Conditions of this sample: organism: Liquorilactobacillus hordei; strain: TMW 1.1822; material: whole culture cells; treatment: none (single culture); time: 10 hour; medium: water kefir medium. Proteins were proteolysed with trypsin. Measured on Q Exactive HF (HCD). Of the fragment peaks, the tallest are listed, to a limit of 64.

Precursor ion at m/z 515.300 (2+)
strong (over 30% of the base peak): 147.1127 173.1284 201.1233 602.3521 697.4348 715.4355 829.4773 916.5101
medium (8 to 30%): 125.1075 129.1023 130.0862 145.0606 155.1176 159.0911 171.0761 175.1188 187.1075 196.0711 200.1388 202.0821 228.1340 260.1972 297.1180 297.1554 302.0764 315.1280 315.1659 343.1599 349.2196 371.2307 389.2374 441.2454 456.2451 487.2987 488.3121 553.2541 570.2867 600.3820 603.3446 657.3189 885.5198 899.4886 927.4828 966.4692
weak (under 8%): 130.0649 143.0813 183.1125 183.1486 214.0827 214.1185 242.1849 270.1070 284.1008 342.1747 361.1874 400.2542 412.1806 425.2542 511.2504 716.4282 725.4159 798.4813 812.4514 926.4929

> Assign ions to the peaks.
y(1) (147.11); y(2) (260.20); y(3) (389.24); y(4) (488.31); y(5) (602.35); y(6) (715.44); y(7) (829.48); y(8) (916.51); b(2) (201.12); b(3) (315.17); y(1)-H2O (129.10); y(1)-NH3 (130.09); y(2)-H2O (242.18); y(3)-H2O (371.23); y(6)-H2O²⁺ (349.22); y(7)-NH3 (812.45); y(8)-NH3 (899.49); b(2)-H2O (183.11); b(3)-H2O (297.16); a(2) (173.13); int NL-CO (200.14); int SN (202.08); int NV (214.12); int NL (228.13); int NLN (342.17); int NVE (343.16); int NLNV (441.25); int LNVE (456.25)

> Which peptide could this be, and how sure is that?
1. LSNLNVEIK	99%

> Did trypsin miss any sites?
No.

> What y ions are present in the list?
y1, y2, y3, y4, y5, y6, y7 and y8.